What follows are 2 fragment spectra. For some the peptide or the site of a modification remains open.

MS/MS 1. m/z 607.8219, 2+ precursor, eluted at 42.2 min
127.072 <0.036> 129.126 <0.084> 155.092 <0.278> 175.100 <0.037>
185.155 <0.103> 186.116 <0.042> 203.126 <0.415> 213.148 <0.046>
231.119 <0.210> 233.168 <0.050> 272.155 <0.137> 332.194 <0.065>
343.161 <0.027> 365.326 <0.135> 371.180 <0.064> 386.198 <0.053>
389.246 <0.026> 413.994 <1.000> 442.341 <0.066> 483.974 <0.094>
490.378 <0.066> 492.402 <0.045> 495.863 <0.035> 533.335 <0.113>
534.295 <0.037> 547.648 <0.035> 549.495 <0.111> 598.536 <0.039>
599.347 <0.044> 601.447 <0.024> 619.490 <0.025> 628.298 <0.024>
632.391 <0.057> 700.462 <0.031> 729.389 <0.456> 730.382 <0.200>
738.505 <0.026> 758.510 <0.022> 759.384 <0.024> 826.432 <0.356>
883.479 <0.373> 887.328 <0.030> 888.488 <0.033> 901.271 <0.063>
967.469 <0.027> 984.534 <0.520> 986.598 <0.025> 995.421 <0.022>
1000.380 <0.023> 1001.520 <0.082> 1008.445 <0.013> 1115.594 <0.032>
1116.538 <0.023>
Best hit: QTPEILGSANGK
Assignment confidence: possible
Runners-up: PESVGAAAAERR with an M+1 precursor [unlikely]
Another sequence also explains some of the peaks.
Matched peaks for the first candidate: y9 (888.488), b8 (826.432)

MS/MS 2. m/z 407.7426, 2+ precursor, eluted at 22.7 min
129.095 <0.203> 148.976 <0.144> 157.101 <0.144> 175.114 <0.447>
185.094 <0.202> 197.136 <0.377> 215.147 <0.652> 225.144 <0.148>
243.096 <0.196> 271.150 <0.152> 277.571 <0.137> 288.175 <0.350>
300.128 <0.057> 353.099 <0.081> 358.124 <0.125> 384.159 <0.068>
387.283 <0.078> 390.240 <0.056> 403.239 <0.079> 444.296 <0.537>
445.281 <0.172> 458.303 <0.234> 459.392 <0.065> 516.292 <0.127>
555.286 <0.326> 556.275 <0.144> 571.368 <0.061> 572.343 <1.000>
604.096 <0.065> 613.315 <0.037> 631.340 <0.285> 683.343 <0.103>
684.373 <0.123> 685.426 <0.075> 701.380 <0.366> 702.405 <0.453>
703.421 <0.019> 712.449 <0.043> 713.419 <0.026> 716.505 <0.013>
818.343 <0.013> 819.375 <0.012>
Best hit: ELQGVLR
Assignment confidence: possible
Runners-up: LEGQVLR [unlikely]
Another sequence also explains some of the peaks.
Matched peaks for the first candidate: y1 (175.114), y3 (387.283), y4 (444.296), y5 (572.343), y6 (685.426), a2 (215.147)

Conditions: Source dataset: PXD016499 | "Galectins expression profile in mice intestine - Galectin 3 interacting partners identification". The sample originates from Mus musculus. Sample conditions: strain: C57BL/6; material: jejunum enterocytes. The protease here was trypsin. MS/MS fragmentation: HCD.